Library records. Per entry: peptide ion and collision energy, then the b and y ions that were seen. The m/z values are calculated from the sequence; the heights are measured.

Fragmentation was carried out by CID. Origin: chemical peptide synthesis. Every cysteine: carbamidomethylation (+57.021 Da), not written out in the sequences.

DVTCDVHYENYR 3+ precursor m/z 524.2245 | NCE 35
175.119 1 y1+
215.103 52 b2+
226.616 1 y3++
291.138 2 y4++
316.150 11 b3+
372.669 1 y5++
414.171 1 b7++
441.199 11 y6++
476.181 2 b4+
490.733 86 y7++
548.246 15 y8++
560.224 2 b9++
581.268 2 y4+
591.208 10 b5+
617.246 1 b10++
628.262 100 y9++
690.276 3 b6+
698.777 1 b11++
728.320 3 y11++
744.331 5 y5+
881.390 1 y6+
980.458 1 y7+

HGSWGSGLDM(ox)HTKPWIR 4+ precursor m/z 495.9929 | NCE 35
175.119 2 y1+
195.088 6 b2+
234.603 3 b4++
263.114 2 b5++
267.497 1 y6+++
282.120 3 b3+
286.171 19 y4++
288.203 2 y2+
306.630 5 b6++
313.184 5 y7+++
335.141 5 b7++
350.219 5 y5++
362.196 32 y8+++
391.683 4 b8++
394.498 1 b11+++
400.742 25 y6++
428.181 1 b12+++
449.196 1 b9++
468.199 14 b4+
469.272 20 y7++
474.282 7 y3+
503.230 1 b14+++
505.258 13 y13+++
522.714 1 b10++
525.220 38 b5+
542.790 13 y8++
565.256 1 b15+++
567.284 3 y14+++
571.335 27 y4+
591.243 15 b11++
596.295 5 y15+++
600.303 67 y9++
612.253 20 b6+
615.302 10 y16+++
641.767 4 b12++
656.845 47 y10++
669.274 32 b7+
685.356 100 y11++
699.430 2 y5+
705.815 7 b13++
728.872 37 y12++
754.341 1 b14++
757.383 14 y13++
782.358 2 b8+
800.478 2 y6+
847.381 1 b15++
850.422 1 y14++
897.385 3 b9+
922.449 1 y16++
937.537 1 y7+
1044.420 1 b10+
1084.572 1 y8+
1181.479 1 b11+
1199.599 1 y9+
1282.527 1 b12+
1507.675 1 b14+

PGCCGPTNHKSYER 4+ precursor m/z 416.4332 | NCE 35
155.081 2 b2+
175.119 3 y1+
228.122 1 y5+++
234.116 1 y3++
273.808 1 y6+++
277.632 2 y4++
304.162 4 y2+
311.823 1 y7+++
315.112 6 b3+
341.680 7 y5++
345.505 1 y8+++
370.492 1 b10+++
377.856 30 y9+++
396.863 8 y10+++
399.503 2 b11+++
410.209 10 y6++
450.207 4 y11+++
467.225 25 y3+
467.230 25 y7++
475.143 11 b4+
491.187 2 b9++
503.550 4 y12+++
517.754 23 y8++
522.558 1 y13+++
532.164 18 b5+
554.257 13 y4+
555.234 11 b10++
566.281 100 y9++
594.791 15 y10++
598.750 1 b11++
629.217 1 b6+
674.807 4 y11++
682.352 2 y5+
730.265 1 b7+
754.822 1 y12++
819.411 1 y6+
844.308 1 b8+
933.454 1 y7+
1034.501 1 y8+

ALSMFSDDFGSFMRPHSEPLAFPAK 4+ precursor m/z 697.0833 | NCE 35
218.150 1 y2+
267.158 1 y5++
272.160 11 b3+
315.203 1 y3+
323.700 1 y6++
366.198 1 y10+++
372.226 9 y7++
398.549 1 y11+++
403.201 4 b4+
436.747 1 y8++
450.582 1 y12+++
462.271 1 y4+
480.263 1 y9++
494.262 1 y13+++
533.308 4 y5+
550.269 10 b5+
597.319 4 y11++
609.604 3 b16+++
637.301 3 b6+
638.615 2 b17+++
640.326 20 y17+++
646.392 1 y6+
675.370 20 y12++
681.629 2 b18+++
713.980 1 b19+++
740.890 10 y13++
743.445 8 y7+
751.675 1 b20+++
752.328 2 b7+
775.354 1 b21+++
814.424 6 y14++
824.377 1 b22+++
838.724 100 y22+++
845.374 1 b15++
856.728 3 b23+++
857.940 5 y15++
867.355 5 b8+
867.735 5 y23+++
872.488 2 y8+
880.407 1 b24+++
886.451 5 y16++
905.430 4 y24+++
957.419 1 b17++
959.985 3 y17++
1014.424 3 b9+
1021.940 2 b18++
1071.445 1 b10+
1075.012 1 y19++
1096.579 1 y10+
1127.009 1 b20++
1158.477 1 b11+
1162.527 1 b21++
1192.062 1 y21++
1193.631 1 y11+
1236.062 1 b22++
1257.583 1 y22++
1284.588 1 b23++
1436.586 1 b13+